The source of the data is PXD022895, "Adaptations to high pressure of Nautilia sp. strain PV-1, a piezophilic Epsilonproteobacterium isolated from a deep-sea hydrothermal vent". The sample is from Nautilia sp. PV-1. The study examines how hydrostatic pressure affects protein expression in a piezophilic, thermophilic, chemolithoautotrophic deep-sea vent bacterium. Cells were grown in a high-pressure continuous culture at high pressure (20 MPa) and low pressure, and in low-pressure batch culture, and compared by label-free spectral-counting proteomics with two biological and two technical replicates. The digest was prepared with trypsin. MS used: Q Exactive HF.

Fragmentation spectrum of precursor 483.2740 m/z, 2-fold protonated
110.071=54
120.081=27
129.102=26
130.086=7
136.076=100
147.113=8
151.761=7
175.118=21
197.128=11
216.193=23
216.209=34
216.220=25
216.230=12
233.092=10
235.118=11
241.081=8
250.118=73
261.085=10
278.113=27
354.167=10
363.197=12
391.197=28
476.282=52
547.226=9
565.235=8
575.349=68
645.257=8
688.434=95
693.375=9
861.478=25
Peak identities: 175.12 y1+ +R; 363.20 y3+ +ST; 476.28 y4+ +I; 575.35 y5+ +V; 688.43 y6+ +L; 278.11 b2+ +NY; 391.20 b3+ +L; 261.09 b2-NH3+; 250.12 a2+; 136.08 immonium Y
Likeliest peptide: NYLVISTR
Probability: 99%
Elemental formula: C43H72N12O13
Calculated monoisotopic mass: 964.5342 Da
Precursor error: -0.8 ppm
Bonds covered: 5 of 7
Protein match: Protein TolB (NAMH_0327, B9L7Z2)
Position in protein: 299-306
Neutral mass: 964.533 Da
Order not fixed by the main ion series: N1-Y2, S6-T7